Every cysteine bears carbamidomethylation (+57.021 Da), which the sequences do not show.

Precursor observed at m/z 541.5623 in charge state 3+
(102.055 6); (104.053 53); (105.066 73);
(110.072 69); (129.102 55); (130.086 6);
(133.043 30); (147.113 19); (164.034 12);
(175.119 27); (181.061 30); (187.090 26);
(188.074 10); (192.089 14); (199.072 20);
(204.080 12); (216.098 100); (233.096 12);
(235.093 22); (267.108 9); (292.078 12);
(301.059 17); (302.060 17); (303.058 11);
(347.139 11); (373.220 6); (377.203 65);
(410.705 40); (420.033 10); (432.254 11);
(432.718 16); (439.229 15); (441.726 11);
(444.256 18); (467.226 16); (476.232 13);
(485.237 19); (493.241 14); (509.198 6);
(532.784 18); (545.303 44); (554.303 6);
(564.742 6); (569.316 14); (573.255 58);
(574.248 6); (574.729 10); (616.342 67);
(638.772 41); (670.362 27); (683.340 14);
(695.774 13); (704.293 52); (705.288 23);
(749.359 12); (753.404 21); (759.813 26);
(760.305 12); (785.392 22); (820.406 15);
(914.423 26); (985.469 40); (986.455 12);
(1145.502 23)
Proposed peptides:
1. SQMMCAEDTHREK, 0.99
Modified residues: only the fixed ones | Calculated monoisotopic mass: 1621.6647 Da | Error: +0.2 ppm | Protein match: Probable threonine protease PRSS50 (PRSS50, Q9UI38) | Location: 292-304 | Taxon: Homo sapiens | Precursor neutral mass: 1621.665 Da
Fragment ions:
mz,ion
102.055,imm. E
104.053,imm. M
110.072,imm. H
129.102,y1-H2O
130.086,y1-NH3
133.043,imm. C(cam)
147.113,y1
199.072,b2-NH3
216.098,b2
292.078,internal MC
347.139,b3
432.254,y3
493.241,y8 2+
564.742,y9-NH3 2+
569.316,y4
573.255,y9 2+
638.772,y10 2+
670.362,y5
695.774,y11-NH3 2+
704.293,y11 2+
759.813,y12-NH3 2+
785.392,y6
914.423,y7
985.469,y8
1145.502,y9

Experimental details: Organism of origin: Homo sapiens. The sample: material: ejaculated spermatozoa. The proteins had been digested by trypsin. Fragment ions were generated by HCD.